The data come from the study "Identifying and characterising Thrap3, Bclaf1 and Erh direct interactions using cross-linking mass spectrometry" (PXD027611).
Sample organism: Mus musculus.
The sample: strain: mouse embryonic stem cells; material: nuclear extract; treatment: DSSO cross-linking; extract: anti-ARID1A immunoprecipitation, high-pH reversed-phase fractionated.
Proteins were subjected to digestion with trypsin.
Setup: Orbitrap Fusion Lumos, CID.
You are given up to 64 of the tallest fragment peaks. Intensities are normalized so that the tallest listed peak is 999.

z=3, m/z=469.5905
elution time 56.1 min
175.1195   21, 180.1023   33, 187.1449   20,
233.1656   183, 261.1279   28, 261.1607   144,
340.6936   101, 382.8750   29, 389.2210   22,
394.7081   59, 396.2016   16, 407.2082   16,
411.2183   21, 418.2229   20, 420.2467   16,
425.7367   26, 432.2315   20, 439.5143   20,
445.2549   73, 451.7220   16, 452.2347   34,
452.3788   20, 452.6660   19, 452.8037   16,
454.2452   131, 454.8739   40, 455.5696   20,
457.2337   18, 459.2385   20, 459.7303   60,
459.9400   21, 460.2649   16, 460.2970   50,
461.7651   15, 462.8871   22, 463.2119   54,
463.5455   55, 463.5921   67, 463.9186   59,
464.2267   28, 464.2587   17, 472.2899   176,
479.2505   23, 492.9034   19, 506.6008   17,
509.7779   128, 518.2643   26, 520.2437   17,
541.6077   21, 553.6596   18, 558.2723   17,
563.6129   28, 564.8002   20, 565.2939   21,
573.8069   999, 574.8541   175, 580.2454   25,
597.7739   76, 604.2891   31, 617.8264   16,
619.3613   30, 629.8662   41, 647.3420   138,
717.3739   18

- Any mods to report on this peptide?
  Modifications to report: none.

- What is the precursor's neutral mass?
  The calculation (m/z − 1.00728) × 3 returns 1405.750 Da.

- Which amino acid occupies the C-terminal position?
  Arginine [R].

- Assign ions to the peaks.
  175.1195: y1
472.2899: y4
619.3613: y5
445.2549: y7++
509.7779: y8++
573.8069: y9++
382.8750: y9+++
647.3420: y10++
261.1607: b2
389.2210: b3
518.2643: b4
394.7081: b6++
564.8002: y9-H2O++
565.2939: y9-NH3++
459.2385: b7-H2O++
459.7303: b7-NH3++
233.1656: a2
463.5921: prec-H2O+++
463.9186: prec-NH3+++
418.2229: internal NRF

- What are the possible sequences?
  LFQENRFPSLR
ID confidence: 99%
Runners-up: n/a